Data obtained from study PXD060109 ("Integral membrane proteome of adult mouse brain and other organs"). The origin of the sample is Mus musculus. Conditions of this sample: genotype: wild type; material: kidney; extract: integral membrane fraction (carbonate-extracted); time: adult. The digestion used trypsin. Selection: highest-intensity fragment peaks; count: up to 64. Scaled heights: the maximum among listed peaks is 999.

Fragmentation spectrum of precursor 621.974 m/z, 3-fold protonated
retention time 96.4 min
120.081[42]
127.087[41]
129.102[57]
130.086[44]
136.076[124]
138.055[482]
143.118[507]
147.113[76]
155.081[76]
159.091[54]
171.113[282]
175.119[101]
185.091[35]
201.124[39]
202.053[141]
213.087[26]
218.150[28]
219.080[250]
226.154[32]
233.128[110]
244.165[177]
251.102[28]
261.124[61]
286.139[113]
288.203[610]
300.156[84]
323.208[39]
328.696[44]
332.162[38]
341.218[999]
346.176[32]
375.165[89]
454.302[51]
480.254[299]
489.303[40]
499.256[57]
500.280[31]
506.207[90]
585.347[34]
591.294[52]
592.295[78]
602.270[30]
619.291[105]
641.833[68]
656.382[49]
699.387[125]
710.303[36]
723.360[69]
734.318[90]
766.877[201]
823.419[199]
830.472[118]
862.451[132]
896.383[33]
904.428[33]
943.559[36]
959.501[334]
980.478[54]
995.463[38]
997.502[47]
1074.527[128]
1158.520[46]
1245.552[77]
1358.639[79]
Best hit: AM[Oxidation]LSYVWPEDRPDLR
Estimated confidence: 99%
Elemental formula: C83H126N22O25S | Taxon: Mus musculus | Measured neutral mass: 1862.900 Da | Order not shown by the fragments: A1-M2, P8-D10, P12-D13
Assigned peaks:
- y1+, 175.119
- y2+, 288.203
- y4+, 500.280
- y5+, 656.382
- y5++, 328.696
- y8+, 997.502
- y8++, 499.256
- y9++, 592.295
- y10++, 641.833
- y11++, 723.360
- y12++, 766.877
- y13++, 823.419
- b2+, 219.080
- b3+, 332.162
- y8-NH3+, 980.478
- b2-CH4SO+, 155.081
- imm. Y, 136.076
- imm. W, 159.091
Likely co-fragmented peptide: GLDPYNMLPPK, charge 2, m/z 622.82; its peaks: y1+ 147.113, b2+ 171.113, y2+ 244.165, b3+ 286.139, y3+ 341.218, y4+ 454.302, y6+ 699.387, y7+ 862.451, b8+ 904.428, y8+ 959.501, y9+ 1074.527